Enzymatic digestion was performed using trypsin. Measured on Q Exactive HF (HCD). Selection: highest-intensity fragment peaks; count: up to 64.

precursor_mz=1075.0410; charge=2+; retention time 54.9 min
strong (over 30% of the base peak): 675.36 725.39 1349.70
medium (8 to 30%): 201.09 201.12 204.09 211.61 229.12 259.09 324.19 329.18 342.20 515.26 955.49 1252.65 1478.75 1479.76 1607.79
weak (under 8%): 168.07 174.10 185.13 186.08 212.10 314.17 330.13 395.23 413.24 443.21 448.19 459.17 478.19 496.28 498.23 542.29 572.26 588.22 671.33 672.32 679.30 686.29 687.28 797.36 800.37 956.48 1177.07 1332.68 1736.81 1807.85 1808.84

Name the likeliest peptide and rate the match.
EVIAEEEPPTVTEPLPENR
Certainty: confident

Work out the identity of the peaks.
185.13: internal IA | 201.09: internal AE | 201.12: a2 | 229.12: b2 | 259.09: internal EE | 314.17: internal IAE | 324.19: b3-H2O | 330.13: internal AEE | 342.20: b3 | 395.23: b4-H2O | 413.24: b4 | 443.21: internal IAEE | 459.17: internal AEEE | 496.28: internal PPTVT | 498.23: y4-NH3 | 515.26: y4 | 542.29: b5 | 671.33: b6 | 675.36: y12 2+ | 725.39: y6 | 800.37: b7 | 955.49: y8 | 1252.65: y11 | 1332.68: y12-NH3 | 1349.70: y12 | 1478.75: y13 | 1479.76: y13 M+1 | 1607.79: y14 | 1807.85: y16 | 1808.84: y16 M+1